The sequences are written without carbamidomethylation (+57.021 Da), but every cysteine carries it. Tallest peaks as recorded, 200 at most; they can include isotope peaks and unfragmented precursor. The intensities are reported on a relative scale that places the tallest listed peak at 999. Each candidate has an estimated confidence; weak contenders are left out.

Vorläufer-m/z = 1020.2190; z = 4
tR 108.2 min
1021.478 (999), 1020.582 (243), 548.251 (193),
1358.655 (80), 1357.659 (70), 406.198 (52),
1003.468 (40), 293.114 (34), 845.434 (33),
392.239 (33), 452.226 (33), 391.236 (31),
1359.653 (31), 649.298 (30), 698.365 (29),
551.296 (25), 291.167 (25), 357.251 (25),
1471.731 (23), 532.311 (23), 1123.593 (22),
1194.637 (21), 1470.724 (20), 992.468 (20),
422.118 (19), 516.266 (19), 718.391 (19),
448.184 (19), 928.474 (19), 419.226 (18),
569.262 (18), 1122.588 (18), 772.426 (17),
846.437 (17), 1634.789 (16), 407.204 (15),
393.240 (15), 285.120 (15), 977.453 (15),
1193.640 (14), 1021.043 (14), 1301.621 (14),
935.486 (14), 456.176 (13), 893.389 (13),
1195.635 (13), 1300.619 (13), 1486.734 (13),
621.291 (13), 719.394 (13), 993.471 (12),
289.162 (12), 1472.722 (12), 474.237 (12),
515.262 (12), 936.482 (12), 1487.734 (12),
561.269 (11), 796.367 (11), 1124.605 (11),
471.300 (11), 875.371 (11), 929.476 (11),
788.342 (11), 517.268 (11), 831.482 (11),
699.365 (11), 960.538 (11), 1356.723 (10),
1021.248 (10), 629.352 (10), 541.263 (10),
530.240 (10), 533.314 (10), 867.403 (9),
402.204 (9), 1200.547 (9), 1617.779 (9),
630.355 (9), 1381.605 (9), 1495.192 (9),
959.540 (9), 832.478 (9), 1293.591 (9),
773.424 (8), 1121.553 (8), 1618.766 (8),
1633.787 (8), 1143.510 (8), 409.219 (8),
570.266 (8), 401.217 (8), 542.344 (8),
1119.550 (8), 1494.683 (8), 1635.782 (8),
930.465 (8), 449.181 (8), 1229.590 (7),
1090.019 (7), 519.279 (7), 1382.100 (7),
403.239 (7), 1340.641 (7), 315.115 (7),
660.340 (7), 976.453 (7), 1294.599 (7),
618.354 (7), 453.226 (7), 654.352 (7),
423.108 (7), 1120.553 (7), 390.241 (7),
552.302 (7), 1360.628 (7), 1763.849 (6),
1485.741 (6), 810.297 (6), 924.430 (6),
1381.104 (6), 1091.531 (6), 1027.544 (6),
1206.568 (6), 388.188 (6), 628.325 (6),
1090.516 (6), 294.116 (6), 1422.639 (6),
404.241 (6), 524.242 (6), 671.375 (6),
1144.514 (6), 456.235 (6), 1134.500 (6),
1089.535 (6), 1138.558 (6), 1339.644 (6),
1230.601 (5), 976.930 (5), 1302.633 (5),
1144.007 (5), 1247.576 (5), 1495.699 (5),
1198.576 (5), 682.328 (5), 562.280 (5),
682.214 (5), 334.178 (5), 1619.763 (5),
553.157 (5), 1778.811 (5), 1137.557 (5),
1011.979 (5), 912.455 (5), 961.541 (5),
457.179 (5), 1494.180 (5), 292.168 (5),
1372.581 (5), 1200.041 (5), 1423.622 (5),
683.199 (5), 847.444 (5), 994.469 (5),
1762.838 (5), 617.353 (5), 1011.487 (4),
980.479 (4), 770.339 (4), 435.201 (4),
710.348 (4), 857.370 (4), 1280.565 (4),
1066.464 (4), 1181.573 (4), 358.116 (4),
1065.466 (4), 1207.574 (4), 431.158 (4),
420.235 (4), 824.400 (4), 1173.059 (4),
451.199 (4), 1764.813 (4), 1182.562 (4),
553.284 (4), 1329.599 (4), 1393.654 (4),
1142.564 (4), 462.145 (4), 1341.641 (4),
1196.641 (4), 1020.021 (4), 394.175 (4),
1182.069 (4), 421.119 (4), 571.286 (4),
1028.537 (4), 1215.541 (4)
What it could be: {"IIYGDSTADTFKHHWYLEPSMYESDVM(+15.99)FFVYNR": 0.90}
Modified residues: oxidation on M27
Elemental formula: C189H261N43O55S2
Error: +1.9 ppm
Backbone bonds with an ion: 12 of 32
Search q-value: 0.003
Measured neutral mass: 4076.847 Da
Residues the ladder does not order: I1-Y3, G4-S20, M21-Y22, N32-R33
Explained peaks: y2 at 289.162; y3 at 452.226; y4 at 551.296; y5 at 698.365; y6 at 845.434; y7 at 992.468; y8 at 1091.531; y9 at 1206.568; y10 at 1293.591; y11 at 1422.639; b3 at 390.241; b20++ at 1181.573; b25++ at 1494.180; y3-NH3 at 435.201; y7-CH4SO at 928.474; y8-CH4SO at 1027.544; y9-CH4SO at 1142.564; y10-CH4SO at 1229.590; y14-H2O++ at 893.389; b20-NH3++ at 1173.059; y3 13C at 453.226; y4 13C at 552.302; y5 13C at 699.365; y6 13C at 846.437; y6 13C2 at 847.444; y7-CH4SO 13C at 929.476; y7 13C at 993.471; y7 13C2 at 994.469; b20++ 13C at 1182.069; b20++ 13C2 at 1182.562; y9 13C at 1207.574; y10-CH4SO 13C at 1230.601; y10 13C at 1294.599; b25++ 13C at 1494.683; b25++ 13C2 at 1495.192; b25++ 13C3 at 1495.699
Looks chimeric with: M(+15.99)NCMEYAYQLWLQGSK, charge 2, m/z 1019.45; its peaks: y3 at 291.167; y4 at 419.226; b3 at 422.118; y5 at 532.311; b4 at 553.157; y6 at 718.391; y8 at 959.540; y10 at 1193.640; y12 at 1485.741

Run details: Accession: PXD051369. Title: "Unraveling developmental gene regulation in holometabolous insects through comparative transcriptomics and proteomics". This sample is of Bombyx mori origin. Experimental condition: material: whole animal; time: egg, freshly laid (white); stage: egg. The digesting enzyme was trypsin. The measurements used Orbitrap Exploris 480 as the mass spectrometer and HCD for fragmentation.